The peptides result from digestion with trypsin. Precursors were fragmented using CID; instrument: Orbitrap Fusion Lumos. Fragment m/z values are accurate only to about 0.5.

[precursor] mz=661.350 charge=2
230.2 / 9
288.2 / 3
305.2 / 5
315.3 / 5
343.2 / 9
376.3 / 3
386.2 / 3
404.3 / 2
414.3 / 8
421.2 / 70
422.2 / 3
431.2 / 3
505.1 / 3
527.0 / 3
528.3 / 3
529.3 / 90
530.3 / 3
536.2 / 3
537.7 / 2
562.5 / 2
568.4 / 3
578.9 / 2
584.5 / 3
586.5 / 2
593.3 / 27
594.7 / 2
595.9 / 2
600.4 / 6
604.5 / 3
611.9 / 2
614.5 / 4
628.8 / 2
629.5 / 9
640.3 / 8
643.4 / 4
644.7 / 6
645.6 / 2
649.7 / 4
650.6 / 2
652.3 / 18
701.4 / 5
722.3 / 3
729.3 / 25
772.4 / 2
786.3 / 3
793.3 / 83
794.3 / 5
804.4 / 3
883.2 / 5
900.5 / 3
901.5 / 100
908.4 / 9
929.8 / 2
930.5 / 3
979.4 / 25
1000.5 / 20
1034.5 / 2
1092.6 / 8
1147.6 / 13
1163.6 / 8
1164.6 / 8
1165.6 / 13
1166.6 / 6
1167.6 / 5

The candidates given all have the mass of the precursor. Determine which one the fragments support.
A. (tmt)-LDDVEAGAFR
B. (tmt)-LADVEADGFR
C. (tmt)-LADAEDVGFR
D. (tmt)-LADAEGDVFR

Candidate D. The b and y ion matches total 6 for A, 9 for B, 12 for C and 16 for D.

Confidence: high
Ion assignments: 305.2: y2-NH3+; 315.3: a1+; 343.2: b1+; 386.2: a2+; 404.3: y3-NH3+; 414.3: b2+; 421.2: y3+; 422.2: y3+ 13C; 529.3: b3+; 530.3: b3+ 13C; 536.2: y4+; 593.3: y5+; 600.4: b4+; 652.3: prec-H2O++; 701.4: a5+; 722.3: y6+; 729.3: b5+; 786.3: b6+; 793.3: y7+; 794.3: y7+ 13C; 901.5: b7+; 908.4: y8+; 979.4: y9+; 1000.5: b8+; 1147.6: b9+